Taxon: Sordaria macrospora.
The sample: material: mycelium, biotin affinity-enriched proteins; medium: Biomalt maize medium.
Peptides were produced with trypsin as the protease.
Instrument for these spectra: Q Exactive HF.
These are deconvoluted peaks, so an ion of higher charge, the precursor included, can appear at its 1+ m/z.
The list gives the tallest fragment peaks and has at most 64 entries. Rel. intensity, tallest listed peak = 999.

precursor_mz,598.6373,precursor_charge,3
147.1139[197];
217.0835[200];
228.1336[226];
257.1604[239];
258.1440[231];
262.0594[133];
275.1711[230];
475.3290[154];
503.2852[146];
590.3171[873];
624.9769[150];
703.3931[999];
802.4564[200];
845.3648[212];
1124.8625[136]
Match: MGEDLIADFVISEVQK, probability 90%
PTMs: none
Elemental formula: C79H128N18O27S
Theoretical neutral mass: 1792.8917 Da
Error: -0.9 ppm
Explained intensity: 87%
Cleavages seen: 7 of 15
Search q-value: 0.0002
From protein: Glycosyl transferase family 1 domain-containing protein (SMACR_05699, A0A8S8ZNX9)
Protein's organism: Sordaria macrospora
Neutral mass: 1792.890 Da
Assigned peaks:
147.1139[197] y1;
217.0835[200] internal SE;
228.1336[226] internal VQ;
257.1604[239] y2-H2O;
258.1440[231] y2-NH3;
262.0594[133] unknown;
275.1711[230] y2;
475.3290[154] unknown;
503.2852[146] y4;
590.3171[873] y5;
624.9769[150] unknown;
703.3931[999] y6;
802.4564[200] y7;
845.3648[212] b8;
1124.8625[136] unknown